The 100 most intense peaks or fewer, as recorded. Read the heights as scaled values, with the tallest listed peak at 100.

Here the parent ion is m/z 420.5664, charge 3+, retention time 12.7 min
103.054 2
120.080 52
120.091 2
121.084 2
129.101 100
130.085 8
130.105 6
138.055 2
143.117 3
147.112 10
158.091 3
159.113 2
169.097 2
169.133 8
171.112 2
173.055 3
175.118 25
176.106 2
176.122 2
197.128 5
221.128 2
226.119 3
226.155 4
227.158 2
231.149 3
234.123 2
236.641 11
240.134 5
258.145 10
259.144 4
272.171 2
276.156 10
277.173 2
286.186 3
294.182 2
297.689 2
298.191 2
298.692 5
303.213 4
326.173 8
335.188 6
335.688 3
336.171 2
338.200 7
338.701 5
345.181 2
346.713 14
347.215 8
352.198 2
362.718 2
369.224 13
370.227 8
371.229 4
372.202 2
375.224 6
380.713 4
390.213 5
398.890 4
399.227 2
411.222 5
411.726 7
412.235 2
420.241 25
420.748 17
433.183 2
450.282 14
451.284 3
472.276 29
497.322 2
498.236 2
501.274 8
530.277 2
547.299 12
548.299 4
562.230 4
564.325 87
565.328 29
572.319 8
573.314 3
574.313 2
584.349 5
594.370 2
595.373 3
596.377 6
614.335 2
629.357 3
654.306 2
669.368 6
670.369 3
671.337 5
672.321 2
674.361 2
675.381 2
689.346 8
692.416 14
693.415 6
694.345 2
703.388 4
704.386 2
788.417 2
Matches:
#1 KKEDTSVPVEK	confident, 99%
PTMs: none
Molecular formula: C54H94N14O20
Precursor error: +0.4 ppm
Bond coverage: 7 of 10
Observed mass: 1258.677 Da
Residues whose order the peaks leave open: E3-D4, T5-S6
Peaks accounted for:
- 129.10: b2 2+
- 472.28: y4
- 236.64: y4 2+
- 276.16: y2
- 258.15: y2-H2O
- 147.11: y1
- 130.09: y1-NH3
- 326.17: internal PVE
- 689.35: b6
- 501.27: b4
- 375.22: y3
- 671.34: b6-H2O
- 336.17: b6-H2O 2+
- 788.42: b7
- 277.17: y5-H2O 2+
- 345.18: b6 2+
- 672.32: b6-NH3

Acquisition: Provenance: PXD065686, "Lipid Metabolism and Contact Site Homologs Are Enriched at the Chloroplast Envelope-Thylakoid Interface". Species: Lathyrus oleraceus. Conditions of this sample: material: chloroplast membrane fraction; extract: sucrose gradient membrane fraction, in-gel tryptic digest. Digestion of the proteins employed trypsin. MS instrument: Orbitrap Eclipse.